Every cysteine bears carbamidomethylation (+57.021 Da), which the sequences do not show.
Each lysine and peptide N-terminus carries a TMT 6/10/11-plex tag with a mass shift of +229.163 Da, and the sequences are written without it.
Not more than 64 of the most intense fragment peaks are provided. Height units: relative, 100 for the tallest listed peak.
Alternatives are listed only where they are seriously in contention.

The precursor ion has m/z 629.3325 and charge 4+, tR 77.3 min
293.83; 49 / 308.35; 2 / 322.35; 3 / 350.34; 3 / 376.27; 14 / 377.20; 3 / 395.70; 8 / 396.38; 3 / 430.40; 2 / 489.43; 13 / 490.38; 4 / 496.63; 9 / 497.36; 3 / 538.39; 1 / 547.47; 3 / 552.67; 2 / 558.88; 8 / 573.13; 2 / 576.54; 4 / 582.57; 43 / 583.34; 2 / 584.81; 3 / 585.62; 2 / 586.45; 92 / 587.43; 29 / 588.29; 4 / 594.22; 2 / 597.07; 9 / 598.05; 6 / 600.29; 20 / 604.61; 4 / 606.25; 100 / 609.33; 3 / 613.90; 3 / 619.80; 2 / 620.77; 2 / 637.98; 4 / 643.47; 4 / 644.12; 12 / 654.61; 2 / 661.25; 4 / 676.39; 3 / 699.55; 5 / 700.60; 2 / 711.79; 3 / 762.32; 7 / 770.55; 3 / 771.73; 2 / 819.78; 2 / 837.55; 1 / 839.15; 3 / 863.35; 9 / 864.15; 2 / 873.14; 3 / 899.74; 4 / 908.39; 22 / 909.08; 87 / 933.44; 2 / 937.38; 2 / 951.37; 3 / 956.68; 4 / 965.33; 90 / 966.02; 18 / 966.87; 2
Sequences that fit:
1. HEFM(+15.99)SDTNLSEHAAIPLK (confidence 99%)
Mods: oxidation on M4; Elemental formula: C105[13C]8H178N26[15N]2O34S; Matched intensity: 67%; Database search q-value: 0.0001; Organism: Homo sapiens; Measured neutral mass: 2513.301 Da; Residues the ladder does not order: H1-F3, S5-D6, T7-H12
Identified fragments:
m/z 376.27: y1
m/z 489.43: y2
m/z 586.45: y3
m/z 293.83: y3²⁺
m/z 699.55: y4
m/z 350.34: y4²⁺
m/z 770.55: y5
m/z 863.35: y14²⁺
m/z 643.47: b3
m/z 395.70: b4²⁺
m/z 496.63: b6²⁺
m/z 558.88: b12³⁺
m/z 582.57: b13³⁺
m/z 908.39: b14²⁺
m/z 606.25: b14³⁺
m/z 965.33: b15²⁺
m/z 377.20: y1 iso1
m/z 490.38: y2 iso1
m/z 587.43: y3 iso1
m/z 700.60: y4 iso1
m/z 771.73: y5 iso1

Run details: The sample analysed here came from Homo sapiens. Recorded for this sample: run type: fraction series; strain: Jurkat; material: cells; health: T-cell acute lymphoblastic leukemia cell line; time: 4 hours; tmt channels: vehicle (DMSO) x3, ALV1 1 µM, ALV2 1 µM; fraction: 10. Peptides were generated by digestion with trypsin. Mass spectrometer Orbitrap Fusion Lumos, fragmentation CID. Low-resolution MS/MS; allow 0.5 m/z on fragment masses.